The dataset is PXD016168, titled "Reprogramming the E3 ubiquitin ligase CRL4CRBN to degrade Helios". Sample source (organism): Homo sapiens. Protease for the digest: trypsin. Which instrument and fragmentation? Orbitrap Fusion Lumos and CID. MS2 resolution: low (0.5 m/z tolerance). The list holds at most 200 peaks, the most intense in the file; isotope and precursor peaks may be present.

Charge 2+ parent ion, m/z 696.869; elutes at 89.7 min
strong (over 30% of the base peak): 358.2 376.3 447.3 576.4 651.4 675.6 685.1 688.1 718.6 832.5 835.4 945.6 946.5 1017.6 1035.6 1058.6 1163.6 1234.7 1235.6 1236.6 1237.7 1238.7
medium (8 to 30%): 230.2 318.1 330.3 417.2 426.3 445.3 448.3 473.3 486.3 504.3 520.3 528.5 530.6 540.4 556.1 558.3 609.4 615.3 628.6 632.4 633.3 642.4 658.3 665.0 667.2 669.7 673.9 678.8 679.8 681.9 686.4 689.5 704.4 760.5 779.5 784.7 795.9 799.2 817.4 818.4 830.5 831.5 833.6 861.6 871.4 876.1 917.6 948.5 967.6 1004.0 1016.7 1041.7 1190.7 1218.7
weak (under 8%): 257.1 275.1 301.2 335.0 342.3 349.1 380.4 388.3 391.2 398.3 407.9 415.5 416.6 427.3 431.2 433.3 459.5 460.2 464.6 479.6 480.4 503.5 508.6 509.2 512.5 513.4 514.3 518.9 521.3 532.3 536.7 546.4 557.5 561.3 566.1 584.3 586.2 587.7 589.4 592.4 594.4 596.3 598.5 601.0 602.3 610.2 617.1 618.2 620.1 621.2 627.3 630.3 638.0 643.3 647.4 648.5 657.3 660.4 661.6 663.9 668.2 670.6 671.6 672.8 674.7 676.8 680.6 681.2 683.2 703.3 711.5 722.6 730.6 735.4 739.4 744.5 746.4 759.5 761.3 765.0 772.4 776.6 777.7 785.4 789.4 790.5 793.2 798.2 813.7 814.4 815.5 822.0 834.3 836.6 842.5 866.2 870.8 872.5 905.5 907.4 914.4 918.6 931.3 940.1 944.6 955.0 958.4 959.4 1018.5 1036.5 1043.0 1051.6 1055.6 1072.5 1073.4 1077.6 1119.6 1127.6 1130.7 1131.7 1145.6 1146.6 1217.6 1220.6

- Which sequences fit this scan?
  1. [TMT6plex]-QSIC[Carbamidomethyl]NLLC[Carbamidomethyl]R (prob. 0.99)

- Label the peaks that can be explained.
  1035.6 (y8); 688.1 (prec-18^2); 1058.6 (b7); 945.6 (b6); 718.6 (b4); 946.5 (b6 M+1); 832.5 (b5); 835.4 (y6); 358.2 (b1); 675.6 (y5); 1218.7 (b8); 558.3 (b3); 948.5 (y7); 445.3 (b2); 833.6 (b5 M+1); 330.3 (a1); 540.4 (b3-18); 1041.7 (b7-17); 448.3 (y3); 917.6 (a6); 1190.7 (a8); 1036.5 (y8 M+1); 814.4 (b5-18); 836.6 (y6 M+1)